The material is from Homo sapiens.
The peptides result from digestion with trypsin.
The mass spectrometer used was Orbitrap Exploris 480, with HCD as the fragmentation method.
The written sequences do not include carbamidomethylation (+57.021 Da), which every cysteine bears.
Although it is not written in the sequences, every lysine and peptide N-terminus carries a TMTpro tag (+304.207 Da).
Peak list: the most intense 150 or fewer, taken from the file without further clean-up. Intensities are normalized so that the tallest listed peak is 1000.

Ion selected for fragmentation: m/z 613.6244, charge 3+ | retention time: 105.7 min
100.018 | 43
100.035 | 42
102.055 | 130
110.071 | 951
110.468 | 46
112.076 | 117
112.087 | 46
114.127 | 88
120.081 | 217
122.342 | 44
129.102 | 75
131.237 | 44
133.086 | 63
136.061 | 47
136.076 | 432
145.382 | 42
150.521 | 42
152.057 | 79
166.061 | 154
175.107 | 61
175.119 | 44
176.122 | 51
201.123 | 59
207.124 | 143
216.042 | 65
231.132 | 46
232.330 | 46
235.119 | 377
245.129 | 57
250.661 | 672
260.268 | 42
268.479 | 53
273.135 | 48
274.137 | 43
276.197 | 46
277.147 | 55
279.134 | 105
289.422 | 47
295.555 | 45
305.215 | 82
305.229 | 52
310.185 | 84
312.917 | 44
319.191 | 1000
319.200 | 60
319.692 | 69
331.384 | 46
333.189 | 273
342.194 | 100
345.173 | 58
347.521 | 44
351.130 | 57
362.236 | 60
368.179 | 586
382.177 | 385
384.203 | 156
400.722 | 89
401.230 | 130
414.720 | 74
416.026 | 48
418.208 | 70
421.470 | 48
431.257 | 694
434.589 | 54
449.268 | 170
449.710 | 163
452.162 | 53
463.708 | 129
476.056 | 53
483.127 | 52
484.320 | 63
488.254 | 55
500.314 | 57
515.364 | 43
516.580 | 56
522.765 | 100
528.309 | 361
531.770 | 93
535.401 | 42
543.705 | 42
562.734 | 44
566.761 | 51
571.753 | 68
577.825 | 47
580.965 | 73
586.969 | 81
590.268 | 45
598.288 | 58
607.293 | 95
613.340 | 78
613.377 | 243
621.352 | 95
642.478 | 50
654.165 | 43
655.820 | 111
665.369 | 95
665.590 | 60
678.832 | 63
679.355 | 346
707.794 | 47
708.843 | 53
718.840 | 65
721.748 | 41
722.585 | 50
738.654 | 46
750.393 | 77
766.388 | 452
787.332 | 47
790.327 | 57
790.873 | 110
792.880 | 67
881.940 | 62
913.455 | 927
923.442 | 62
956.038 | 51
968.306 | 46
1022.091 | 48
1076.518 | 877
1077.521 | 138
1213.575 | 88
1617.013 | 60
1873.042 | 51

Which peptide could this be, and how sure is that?
GS[+79.9663]PHYFSPFRPY [firm]

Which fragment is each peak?
110.071 Imm-H
112.087 Imm-R-NH3
120.081 Imm-F
136.076 Imm-Y
207.124 int. PH-CO
235.119 int. PH
245.129 int. PF
279.134 y2
305.215 whole tag
333.189 b4-H3PO4++
362.236 b1
382.177 b4++
401.230 int. PFR
414.720 b5-H3PO4++
418.208 y3-NH3
431.257 b2-H3PO4
463.708 b5++
488.254 b6-H3PO4++
528.309 b3-H3PO4
531.770 b7-H3PO4++
571.753 b7-H2O++
580.965 parent-H3PO4+++
598.288 a3
607.293 y9++
655.820 y10++
665.369 b4-H3PO4
679.355 y5
766.388 y6
913.455 y7
1076.518 y8
1077.521 y8 13C
1213.575 y9

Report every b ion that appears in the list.
b1, b4 and b5.

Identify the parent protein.
Serine/arginine-rich splicing factor 9 (SRSF9, Q13242), residues 210 to 221.